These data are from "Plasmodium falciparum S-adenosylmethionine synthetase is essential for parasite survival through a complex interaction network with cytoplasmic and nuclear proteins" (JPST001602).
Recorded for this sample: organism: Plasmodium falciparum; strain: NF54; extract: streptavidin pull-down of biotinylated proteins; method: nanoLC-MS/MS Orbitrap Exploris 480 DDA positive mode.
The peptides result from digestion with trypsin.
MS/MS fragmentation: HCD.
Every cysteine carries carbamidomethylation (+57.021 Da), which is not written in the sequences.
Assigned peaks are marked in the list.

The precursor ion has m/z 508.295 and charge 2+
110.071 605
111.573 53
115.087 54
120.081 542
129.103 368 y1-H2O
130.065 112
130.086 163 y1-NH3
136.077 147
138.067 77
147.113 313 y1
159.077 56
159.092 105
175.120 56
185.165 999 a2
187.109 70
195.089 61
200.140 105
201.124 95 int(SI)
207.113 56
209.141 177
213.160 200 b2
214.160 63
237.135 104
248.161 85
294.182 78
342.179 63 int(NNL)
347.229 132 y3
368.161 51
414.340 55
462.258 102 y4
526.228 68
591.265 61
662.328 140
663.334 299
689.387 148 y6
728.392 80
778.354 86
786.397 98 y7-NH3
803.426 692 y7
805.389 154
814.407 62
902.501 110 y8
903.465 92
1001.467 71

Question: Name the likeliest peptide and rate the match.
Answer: LVNNLDSIK
Conf.: almost certain, 99%

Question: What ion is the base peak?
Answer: The signal at m/z 185.165 corresponds to a2, namely the first 2 residues (LV), charge 1+, minus CO.